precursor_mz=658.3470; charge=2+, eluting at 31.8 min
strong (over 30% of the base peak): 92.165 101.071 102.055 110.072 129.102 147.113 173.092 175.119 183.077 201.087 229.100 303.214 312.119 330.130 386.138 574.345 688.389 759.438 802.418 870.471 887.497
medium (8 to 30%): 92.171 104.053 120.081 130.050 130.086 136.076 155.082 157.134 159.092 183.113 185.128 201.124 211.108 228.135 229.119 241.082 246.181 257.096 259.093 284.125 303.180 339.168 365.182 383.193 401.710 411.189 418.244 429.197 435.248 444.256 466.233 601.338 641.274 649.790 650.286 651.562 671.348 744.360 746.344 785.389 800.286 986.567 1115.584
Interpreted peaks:
- y1+ +K, 147.113
- y2+ +V, 246.181
- y7+, 688.389
- y8+ +A, 759.438
- y9+ +Q, 887.497
- y9++, 444.256
- y10+ +V, 986.567
- b2+ +EA, 201.087
- b3+ +E, 330.130
- b4+ +V, 429.197
- y1-H2O+, 129.102
- y1-NH3+, 130.086
- y9-NH3+, 870.471
- y9-H2O++, 435.248
- b2-H2O+, 183.077
- b3-H2O+, 312.119
- b4-H2O+, 411.189
- a1+, 102.055
- a2+, 173.092
- AI-CO internal, 157.134
- AI internal, 185.128
- EV-CO internal, 201.124
- EV-H2O internal, 211.108
- VQ internal, 228.135
- EV internal, 229.119
- imm Q, 101.071
Peptide: EAEVQANSGAIVK
Confidence: very strong
Runners-up: none
Modified residues: none | Elemental formula: C55H94N16O21 | Calculated mass: 1314.6779 Da | Precursor mass error: +1.1 ppm | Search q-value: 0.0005 | From protein: Spectrin alpha chain, non-erythrocytic 1 (Sptan1, P16546) | Position in protein: 89-101 | Organism: Mus musculus

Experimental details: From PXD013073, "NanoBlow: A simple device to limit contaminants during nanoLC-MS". The sample was prepared from Mus musculus. Sample details: material: brain tryptic digest; dose: 100 ng peptide injected. The protease here was trypsin. How were the spectra acquired? On Q Exactive, using HCD.